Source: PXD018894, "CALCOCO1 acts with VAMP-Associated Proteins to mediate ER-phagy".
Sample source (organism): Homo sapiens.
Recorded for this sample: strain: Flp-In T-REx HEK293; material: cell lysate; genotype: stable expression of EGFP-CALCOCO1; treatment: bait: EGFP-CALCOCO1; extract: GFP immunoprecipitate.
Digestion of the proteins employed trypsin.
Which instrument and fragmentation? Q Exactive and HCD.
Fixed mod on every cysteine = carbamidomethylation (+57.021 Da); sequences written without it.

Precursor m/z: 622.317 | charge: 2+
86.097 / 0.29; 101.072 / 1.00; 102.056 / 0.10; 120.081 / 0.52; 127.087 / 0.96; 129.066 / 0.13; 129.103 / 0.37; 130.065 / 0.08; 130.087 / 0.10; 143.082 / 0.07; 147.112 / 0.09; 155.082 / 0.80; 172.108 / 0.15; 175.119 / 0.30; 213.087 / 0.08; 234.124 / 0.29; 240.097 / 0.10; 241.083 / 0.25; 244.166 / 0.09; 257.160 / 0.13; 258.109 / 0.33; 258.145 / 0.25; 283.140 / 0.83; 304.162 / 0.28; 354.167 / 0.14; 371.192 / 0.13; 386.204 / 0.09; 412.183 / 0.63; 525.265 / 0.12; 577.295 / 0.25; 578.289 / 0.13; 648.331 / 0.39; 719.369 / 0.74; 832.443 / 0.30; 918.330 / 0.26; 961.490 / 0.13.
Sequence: [Delta:H(2)C(2)]-GAQELAASSQQK 0.90
Calculated mass: 1242.6204 Da | Source protein: Calcium-binding and coiled-coil domain-containing protein 1 (CALCOCO1, Q9P1Z2) | Protein's organism: Homo sapiens
Ion assignments: immonium L/I (86.097); immonium Q (101.072); immonium E (102.056); a2 (127.087); y1-H2O (129.103); y1-NH3 (130.087); internal AA (143.082); y1 (147.112); b2 (155.082); internal QE-H2O (240.097); y2-H2O (257.160); internal QE (258.109); y2-NH3 (258.145); b3 (283.140); internal QEL (371.192); y3-NH3 (386.204); b4 (412.183); b5 (525.265); y5 (577.295); b6-H2O (578.289); y6 (648.331); y7 (719.369); y8 (832.443); y9 (961.490)